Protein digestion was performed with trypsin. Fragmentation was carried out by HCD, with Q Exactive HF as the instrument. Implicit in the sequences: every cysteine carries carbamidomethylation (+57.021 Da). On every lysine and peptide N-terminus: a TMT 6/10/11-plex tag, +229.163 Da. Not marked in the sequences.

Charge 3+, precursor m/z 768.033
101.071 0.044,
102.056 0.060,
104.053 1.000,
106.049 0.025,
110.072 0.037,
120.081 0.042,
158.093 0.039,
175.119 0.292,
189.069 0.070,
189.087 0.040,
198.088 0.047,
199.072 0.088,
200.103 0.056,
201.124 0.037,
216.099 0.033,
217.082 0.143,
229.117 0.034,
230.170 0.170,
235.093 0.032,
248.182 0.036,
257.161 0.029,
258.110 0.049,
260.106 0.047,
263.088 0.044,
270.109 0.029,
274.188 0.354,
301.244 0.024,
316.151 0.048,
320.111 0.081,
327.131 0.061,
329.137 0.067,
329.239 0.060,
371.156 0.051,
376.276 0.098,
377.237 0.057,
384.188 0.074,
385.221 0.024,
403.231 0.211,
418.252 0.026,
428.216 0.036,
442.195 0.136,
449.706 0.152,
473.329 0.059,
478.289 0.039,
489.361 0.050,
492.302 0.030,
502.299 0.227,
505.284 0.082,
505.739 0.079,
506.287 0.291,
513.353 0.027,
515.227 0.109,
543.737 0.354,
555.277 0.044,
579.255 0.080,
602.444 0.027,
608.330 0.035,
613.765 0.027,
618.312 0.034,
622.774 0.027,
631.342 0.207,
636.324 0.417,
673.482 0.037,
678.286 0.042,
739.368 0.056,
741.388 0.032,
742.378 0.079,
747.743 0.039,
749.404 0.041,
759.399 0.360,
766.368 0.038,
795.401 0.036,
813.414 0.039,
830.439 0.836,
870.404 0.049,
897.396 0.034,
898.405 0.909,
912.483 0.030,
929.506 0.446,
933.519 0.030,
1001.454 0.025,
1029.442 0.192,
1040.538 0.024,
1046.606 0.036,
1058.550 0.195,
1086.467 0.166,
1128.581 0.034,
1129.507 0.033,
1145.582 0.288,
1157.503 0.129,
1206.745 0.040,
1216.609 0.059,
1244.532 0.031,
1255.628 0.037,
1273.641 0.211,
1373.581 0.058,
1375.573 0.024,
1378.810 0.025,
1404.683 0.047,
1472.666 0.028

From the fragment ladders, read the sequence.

Taking the precursor at m/z 768.033 with its charge of 3+, we get a neutral mass of 2301.077 Da.

y ladder, read from the C-terminal end, beginning with water plus a proton (19.018):
y1 175.119: +156.101 = R
y2 274.188: +99.069 = V
y3 403.231: +129.043 = E
y4 502.299: +99.068 = V
y5 631.342: +129.043 = E
y6 759.399: +128.057 = Q
y7 830.439: +71.040 = A
y8 929.506: +99.067 = V
y9 1058.550: +129.044 = E
y10 1145.582: +87.032 = S
y11 1216.609: +71.027 = A
y12 1273.641: +57.032 = G
y13 1404.683: +131.042 = M
The gap from the last y ion to the whole peptide (MH+) is 897.40, which corresponds to unidentified residues

The b-ion series, read from the N-terminus, with a start of 1.007 (one proton):
b2 418.252: +417.245 = a gap that may be G + M, or S + T, after taking off the terminal +229.16 (this step gives no order)
b3 505.284: +87.032 = S
b4 636.324: +131.040 = M
b6 898.405: +262.081 = a gap that may be D + F, or D + M(+15.99), or M + M (this step gives no order)
b7 1029.442: +131.037 = M
b8 1086.467: +57.025 = G
b9 1157.503: +71.036 = A
b10 1244.532: +87.029 = S
b11 1373.581: +129.049 = E

These singly charged ions give only part of the sequence: [gap 417.245]SM[gap 262.081]MGASEVAQEVEVR.

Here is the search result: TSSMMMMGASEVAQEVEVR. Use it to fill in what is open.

(tmt)-TS accounts for the 417.245 gap (calc. 417.243).
MM accounts for the 262.081 gap (calc. 262.081).
Total: 2301.068 Da calculated, 2301.077 Da from the precursor.

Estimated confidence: 0.99
Explained peaks:
mz,ion
101.071,imm Q
102.056,imm E
104.053,imm M
158.093,y1-NH3+
175.119,y1+
189.069,MG internal
189.087,SE-CO internal
198.088,GAS-H2O internal
199.072,SE-H2O internal
200.103,AQ internal
201.124,EV-CO internal
216.099,GAS internal
217.082,SE internal
229.117,EV internal
230.170,tag ion
235.093,MM-CO internal
257.161,y2-NH3+
258.110,QE internal
260.106,MGA internal
263.088,MM internal
274.188,y2+
316.151,SEV internal
320.111,MMG internal
385.221,y3-H2O+
403.231,y3+
418.252,b2+
428.216,EVAQ internal
502.299,y4+
505.284,b3+
608.330,a4+
618.312,b4-H2O+
631.342,y5+
636.324,b4+
741.388,y6-H2O+
742.378,y6-NH3+
759.399,y6+
813.414,y7-NH3+
830.439,y7+
870.404,a6+
898.405,b6+
912.483,y8-NH3+
929.506,y8+
1001.454,a7+
1029.442,b7+
1040.538,y9-H2O+
1058.550,y9+
1086.467,b8+
1129.507,a9+
1145.582,y10+
1157.503,b9+
1216.609,y11+
1244.532,b10+
1255.628,y12-H2O+
1273.641,y12+
1373.581,b11+
1404.683,y13+